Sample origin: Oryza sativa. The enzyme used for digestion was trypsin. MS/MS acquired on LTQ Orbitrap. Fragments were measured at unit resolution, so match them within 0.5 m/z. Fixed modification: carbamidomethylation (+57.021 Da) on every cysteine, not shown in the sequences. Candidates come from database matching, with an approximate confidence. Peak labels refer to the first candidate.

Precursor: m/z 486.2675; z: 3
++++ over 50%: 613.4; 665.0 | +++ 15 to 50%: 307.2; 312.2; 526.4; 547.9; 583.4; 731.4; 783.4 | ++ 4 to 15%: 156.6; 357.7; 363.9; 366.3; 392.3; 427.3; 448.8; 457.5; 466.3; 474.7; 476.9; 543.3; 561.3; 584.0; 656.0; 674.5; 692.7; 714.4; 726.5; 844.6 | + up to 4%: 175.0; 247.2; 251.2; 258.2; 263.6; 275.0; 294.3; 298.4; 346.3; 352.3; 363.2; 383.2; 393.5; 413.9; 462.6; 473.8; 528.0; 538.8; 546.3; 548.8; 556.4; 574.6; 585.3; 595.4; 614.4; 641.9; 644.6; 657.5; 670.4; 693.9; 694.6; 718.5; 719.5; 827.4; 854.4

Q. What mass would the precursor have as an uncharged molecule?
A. 1455.781 Da, i.e. (m/z − 1.00728) × 3.

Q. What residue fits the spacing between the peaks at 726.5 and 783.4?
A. Spacing 56.9 -> glycine (G), residue mass 57.0.

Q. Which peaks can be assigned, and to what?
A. 312.2 is y2 +HR | 427.3 is y3 +D | 526.4 is y4 +V | 613.4 is y5 +S | 307.2 is y5++ | 726.5 is y6 +I | 363.9 is y6++ | 783.4 is y7 +G | 392.3 is y7++ | 547.9 is y10++ +PTI | 583.4 is y11++ +A | 665.0 is y12++ +Y | 363.2 is b3 +KYA | 561.3 is b5 +PT | 674.5 is b6 +I | 731.4 is b7 +G | 844.6 is b8 +I | 641.9 is b12++ | 346.3 is b3-NH3 | 614.4 is y5 13C

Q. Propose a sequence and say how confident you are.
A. KYAPTIGISVDHR (confidence 99%)

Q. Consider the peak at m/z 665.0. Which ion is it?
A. m/z 665.0 corresponds to y12++, i.e. the last 12 residues (YAPTIGISVDHR), charge 2+.

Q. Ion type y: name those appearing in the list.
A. y2, y3, y4, y5, y6, y7, y10, y11 and y12.

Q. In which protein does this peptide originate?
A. 60S ribosomal protein L13 (Os03g0576700, A3AJT4), residues 88 to 100; the same sequence is also encoded elsewhere (other genes: 2).